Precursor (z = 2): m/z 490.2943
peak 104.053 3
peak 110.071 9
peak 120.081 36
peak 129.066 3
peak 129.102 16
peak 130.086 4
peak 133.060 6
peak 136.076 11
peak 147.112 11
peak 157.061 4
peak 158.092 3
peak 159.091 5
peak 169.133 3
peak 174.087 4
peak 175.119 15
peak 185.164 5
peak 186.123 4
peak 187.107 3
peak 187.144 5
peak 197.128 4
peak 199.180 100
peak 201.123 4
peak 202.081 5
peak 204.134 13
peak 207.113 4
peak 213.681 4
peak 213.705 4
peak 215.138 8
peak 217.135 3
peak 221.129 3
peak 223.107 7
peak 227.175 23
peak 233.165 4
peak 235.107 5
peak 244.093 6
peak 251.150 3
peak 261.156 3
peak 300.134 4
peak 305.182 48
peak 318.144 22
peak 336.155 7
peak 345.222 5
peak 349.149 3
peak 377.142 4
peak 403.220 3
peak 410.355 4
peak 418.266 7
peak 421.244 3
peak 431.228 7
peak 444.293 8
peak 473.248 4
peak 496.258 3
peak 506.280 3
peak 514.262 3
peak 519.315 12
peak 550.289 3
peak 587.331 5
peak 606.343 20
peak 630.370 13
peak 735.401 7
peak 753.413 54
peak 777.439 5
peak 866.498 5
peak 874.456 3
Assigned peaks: 147.112 [y1], 204.134 [y2], 305.182 [y3], 418.266 [y4], 519.315 [y5], 606.343 [y6], 753.413 [y7], 866.498 [y8], 227.175 [b2], 129.102 [y1-18], 130.086 [y1-17], 186.123 [y2-18], 187.107 [y2-17], 201.123 [y4-17(2+)], 735.401 [y7-18], 199.180 [a2], 187.144 [internal-TI-28], 197.128 [internal-TI-18], 207.113 [internal-FS-28], 215.138 [internal-TI], 235.107 [internal-FS], 318.144 [internal-FST-18], 336.155 [internal-FST], 403.220 [internal-STIT], 120.081 [imm. F]
Best match: LIFSTITGK
Certainty: confident, 99%
Monoisotopic mass: 978.5750 Da
Mass error: -1.0 ppm
From protein: 26S proteasome regulatory subunit 6B (DPMN_095798, A0A9D4R342)
Measured neutral mass: 978.574 Da
Residues whose order the peaks leave open: none
Another precursor seems to contribute: NSFWVVAR, charge 2, m/z 489.76; its peaks: 175.119 [y1], 202.081 [b2], 345.222 [y3], 349.149 [b3], 444.293 [y4], 630.370 [y5], 777.439 [y6]

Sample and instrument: Material from Dreissena rostriformis bugensis was analysed. Experimental condition: material: digestive gland. Digestion protease: trypsin. The spectra were recorded on Q Exactive HF-X.